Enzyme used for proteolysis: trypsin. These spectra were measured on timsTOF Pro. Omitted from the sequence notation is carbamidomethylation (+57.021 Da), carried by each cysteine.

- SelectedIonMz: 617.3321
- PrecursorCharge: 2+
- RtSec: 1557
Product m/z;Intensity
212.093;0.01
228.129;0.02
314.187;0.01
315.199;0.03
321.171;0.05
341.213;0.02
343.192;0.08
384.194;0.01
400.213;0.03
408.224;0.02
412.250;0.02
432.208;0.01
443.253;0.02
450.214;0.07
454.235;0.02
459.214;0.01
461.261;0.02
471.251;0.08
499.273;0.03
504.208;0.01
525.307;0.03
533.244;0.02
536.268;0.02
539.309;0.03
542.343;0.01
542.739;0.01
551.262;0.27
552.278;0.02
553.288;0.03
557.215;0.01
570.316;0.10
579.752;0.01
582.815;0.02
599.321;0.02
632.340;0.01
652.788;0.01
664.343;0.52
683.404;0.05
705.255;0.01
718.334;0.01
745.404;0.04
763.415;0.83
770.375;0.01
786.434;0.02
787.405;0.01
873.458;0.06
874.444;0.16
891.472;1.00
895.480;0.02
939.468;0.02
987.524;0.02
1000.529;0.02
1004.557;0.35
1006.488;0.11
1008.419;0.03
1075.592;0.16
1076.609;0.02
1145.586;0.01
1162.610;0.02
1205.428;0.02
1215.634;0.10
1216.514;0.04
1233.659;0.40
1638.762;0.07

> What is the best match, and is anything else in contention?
{"ASALQVLTESSK": 0.99}

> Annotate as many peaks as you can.
315.199 = a4, 321.171 = y3, 341.213 = int LQV, 343.192 = b4, 400.213 = int SALQ, 412.250 = int ALQV, 432.208 = y4-H2O, 450.214 = y4, 454.235 = b5-NH3, 471.251 = b5, 533.244 = y5-H2O, 551.262 = y5, 553.288 = b6-NH3, 570.316 = b6, 664.343 = y6, 683.404 = b7, 745.404 = y7-H2O, 763.415 = y7, 873.458 = y8-H2O, 874.444 = y8-NH3, 891.472 = y8, 895.480 = b9-H2O, 987.524 = y9-NH3, 1000.529 = b10, 1004.557 = y9, 1075.592 = y10, 1145.586 = y11-NH3, 1162.610 = y11, 1233.659 = precursor

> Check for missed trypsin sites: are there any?
The peptide contains none.

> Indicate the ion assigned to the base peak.
The m/z 891.472 peak is y8, meaning the last 8 residues (QVLTESSK), charge 1+.

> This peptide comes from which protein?
Sorting nexin MVP1 (PDIGIT_LOCUS14420, A0A9W4XWQ1), residues 379 to 390.

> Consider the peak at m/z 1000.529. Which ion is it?
The peak at m/z 1000.529 is assigned to b10, which represents the first 10 residues (ASALQVLTES), charge 1+.